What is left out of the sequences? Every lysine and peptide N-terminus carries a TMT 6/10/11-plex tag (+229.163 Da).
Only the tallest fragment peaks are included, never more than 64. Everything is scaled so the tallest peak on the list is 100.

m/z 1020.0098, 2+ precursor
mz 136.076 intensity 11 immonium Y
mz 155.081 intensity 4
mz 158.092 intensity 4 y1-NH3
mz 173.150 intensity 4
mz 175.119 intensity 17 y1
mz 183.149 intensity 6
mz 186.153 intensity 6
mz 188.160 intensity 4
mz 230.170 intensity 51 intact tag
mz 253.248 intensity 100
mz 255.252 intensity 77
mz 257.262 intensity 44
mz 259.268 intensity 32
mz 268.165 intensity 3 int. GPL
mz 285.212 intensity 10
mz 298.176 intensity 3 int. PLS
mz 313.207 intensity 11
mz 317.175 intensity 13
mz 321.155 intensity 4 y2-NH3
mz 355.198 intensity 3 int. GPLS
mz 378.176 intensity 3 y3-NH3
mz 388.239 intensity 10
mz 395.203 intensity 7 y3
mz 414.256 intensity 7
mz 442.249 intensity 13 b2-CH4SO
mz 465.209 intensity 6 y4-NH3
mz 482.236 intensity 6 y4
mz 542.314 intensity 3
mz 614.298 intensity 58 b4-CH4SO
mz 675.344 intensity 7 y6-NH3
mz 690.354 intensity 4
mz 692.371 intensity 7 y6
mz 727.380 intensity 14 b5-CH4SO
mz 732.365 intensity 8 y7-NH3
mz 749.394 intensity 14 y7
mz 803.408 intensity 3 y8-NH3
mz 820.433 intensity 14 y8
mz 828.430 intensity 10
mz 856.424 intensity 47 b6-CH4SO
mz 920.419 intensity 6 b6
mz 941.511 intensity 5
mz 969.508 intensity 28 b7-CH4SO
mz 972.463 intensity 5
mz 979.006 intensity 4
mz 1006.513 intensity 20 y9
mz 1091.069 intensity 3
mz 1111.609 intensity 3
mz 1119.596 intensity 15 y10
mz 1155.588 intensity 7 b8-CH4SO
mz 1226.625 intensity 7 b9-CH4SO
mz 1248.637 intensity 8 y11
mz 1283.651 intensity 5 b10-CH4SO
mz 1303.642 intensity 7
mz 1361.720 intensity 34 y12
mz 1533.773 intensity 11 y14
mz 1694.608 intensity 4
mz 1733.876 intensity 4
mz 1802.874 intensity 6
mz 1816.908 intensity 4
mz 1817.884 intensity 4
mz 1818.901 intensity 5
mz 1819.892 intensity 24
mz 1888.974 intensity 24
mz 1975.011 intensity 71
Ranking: {"M[Oxidation]EGDLEIWAGPLSGYR": "99%"}
Mods: oxidation on M1; Formula: C88[13C]4H140N21[15N]O28S; Error: +0.9 ppm; Matched intensity: 46%; Measured neutral mass: 2038.005 Da

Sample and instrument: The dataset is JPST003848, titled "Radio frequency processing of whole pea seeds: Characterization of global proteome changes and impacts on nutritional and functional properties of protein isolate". The sample analysed here came from Lathyrus oleraceus subsp. oleraceus. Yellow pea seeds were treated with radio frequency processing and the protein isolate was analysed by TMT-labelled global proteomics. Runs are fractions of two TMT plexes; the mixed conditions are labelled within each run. Experimental condition: material: seed protein isolate. Digestion protease: trypsin. The instrument used was Q Exactive.